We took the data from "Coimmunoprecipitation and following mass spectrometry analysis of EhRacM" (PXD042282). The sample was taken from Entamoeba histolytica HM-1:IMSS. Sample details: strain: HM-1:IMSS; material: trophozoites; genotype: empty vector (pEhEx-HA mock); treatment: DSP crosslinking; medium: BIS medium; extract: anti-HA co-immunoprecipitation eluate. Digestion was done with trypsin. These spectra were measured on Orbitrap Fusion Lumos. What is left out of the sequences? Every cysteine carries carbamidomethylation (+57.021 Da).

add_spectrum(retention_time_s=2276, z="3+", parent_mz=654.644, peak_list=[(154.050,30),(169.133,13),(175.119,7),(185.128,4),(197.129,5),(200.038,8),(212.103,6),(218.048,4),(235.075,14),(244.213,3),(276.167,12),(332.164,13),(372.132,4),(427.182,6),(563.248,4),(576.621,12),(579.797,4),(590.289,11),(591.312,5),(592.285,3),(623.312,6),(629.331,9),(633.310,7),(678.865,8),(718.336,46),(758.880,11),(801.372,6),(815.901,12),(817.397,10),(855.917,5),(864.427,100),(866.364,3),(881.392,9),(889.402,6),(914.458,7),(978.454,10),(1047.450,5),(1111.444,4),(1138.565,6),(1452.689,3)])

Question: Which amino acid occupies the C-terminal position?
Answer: R, arginine.

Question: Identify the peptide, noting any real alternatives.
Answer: SM(ox)PNCVVIRPSDANETR, probability 0.99

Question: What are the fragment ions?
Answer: 175.12: y1; 212.10: int. PN; 235.08: b2; 276.17: y2; 372.13: int. PNC; 576.62: y15^3+; 579.80: y10^2+; 590.29: y5; 629.33: y11^2+; 633.31: precursor-CH4SO^3+; 678.87: y12^2+; 758.88: y13^2+; 815.90: y14^2+; 855.92: y15-NH3^2+; 864.43: y15^2+; 889.40: y8
Apparently also in the isolation window: LAM(ox)IM(ox)PETSER, charge 2, m/z 655.31; its peaks: 185.13: b2; 332.16: b3; 592.29: b5; 718.34: y6; 978.45: y8